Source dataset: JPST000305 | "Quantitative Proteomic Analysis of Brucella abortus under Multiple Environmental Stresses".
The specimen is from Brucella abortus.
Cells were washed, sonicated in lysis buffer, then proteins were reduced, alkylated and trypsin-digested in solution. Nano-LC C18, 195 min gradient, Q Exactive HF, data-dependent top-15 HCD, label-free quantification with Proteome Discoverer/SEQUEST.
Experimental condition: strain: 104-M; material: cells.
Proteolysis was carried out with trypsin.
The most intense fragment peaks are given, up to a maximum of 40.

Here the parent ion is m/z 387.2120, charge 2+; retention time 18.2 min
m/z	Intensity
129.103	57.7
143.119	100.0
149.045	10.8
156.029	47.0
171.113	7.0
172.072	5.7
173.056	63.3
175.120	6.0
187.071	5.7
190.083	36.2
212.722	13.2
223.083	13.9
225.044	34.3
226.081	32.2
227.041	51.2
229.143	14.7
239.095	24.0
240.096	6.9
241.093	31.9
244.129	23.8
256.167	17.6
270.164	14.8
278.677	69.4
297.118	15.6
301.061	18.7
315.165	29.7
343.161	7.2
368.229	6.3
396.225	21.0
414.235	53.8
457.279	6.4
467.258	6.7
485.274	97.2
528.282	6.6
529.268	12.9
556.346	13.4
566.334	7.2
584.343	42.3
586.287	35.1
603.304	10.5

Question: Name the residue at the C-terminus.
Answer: Glycine (G)

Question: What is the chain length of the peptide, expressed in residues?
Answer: 8 residues.

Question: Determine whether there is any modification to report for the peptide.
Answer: Nope.

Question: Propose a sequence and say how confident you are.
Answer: GLKDAVNG [firm, 98%]

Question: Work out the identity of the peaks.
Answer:
- 143.119: a2
- 485.274: b5
- 173.056: y2-NH3
- 414.235: b4
- 584.343: b6
- 190.083: y2
- 586.287: y6-NH3
- 315.165: int. KDA
- 244.129: int. KD
- 396.225: b4-H2O
- 556.346: a6
- 566.334: b6-H2O
- 343.161: y4-NH3
- 171.113: b2
- 467.258: b5-H2O
- 457.279: a5
- 172.072: y2-H2O
- 187.071: int. DA